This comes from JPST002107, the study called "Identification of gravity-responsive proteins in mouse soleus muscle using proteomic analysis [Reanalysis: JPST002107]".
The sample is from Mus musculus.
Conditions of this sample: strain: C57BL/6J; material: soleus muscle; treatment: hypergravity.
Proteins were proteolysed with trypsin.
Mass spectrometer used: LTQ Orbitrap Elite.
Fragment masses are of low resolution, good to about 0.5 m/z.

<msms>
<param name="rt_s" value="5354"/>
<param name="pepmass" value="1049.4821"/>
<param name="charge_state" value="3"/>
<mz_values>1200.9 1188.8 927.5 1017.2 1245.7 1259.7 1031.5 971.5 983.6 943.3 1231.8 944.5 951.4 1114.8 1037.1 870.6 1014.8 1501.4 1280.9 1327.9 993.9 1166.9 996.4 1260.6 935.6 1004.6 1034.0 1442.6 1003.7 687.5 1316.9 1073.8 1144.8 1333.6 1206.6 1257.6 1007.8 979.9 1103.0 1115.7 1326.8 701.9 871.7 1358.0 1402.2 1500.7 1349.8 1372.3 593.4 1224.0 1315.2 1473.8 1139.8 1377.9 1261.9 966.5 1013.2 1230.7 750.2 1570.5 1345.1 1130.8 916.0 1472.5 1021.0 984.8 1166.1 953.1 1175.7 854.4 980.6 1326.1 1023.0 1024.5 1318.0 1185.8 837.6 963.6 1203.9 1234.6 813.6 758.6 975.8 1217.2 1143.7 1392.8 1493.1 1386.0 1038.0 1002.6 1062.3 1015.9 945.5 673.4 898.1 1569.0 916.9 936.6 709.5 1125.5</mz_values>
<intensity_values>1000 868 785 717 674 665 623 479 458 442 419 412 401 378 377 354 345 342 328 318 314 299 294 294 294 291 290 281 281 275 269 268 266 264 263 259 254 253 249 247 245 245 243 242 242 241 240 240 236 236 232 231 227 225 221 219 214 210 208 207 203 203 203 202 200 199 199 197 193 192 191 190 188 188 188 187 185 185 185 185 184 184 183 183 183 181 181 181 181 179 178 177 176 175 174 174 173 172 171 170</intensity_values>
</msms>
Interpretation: LTEDEVEK(cam)LMAGQEDSNGC(cam)INYEAFVK
Conf.: very low
Could also be: LTEDEVEKLMAGQED(cam)SNGC(cam)INYEAFVK (very low); LTEDEVEKLMAGQE(cam)DSNGC(cam)INYEAFVK (very low); LTEDEVEKLM(cam)AGQEDSNGC(cam)INYEAFVK (very low)
The peaks do not settle the modification site.
Observed mass: 3145.424 Da
Ions assigned for the leading candidate:
- 1200.9: y10
- 1017.2: y18(2+)
- 1245.7: b10
- 983.6: y8
- 951.4: y17(2+)
- 1114.8: b9
- 870.6: y7
- 687.5: b6
- 1316.9: b11
- 1073.8: y19(2+) or b19-18(2+)
- 1115.7: b9 M+1
- 871.7: y7 M+1
- 1402.2: y24(2+)
- 1500.7: b26(2+)
- 593.4: y5
- 1377.9: b24(2+)
- 1230.7: y21(2+)
- 1345.1: y23(2+)
- 916.0: y16(2+)
- 984.8: y8 M+1
- 1166.1: y20(2+)
- 1318.0: b11 M+1
- 1143.7: y9
- 1002.6: b18(2+)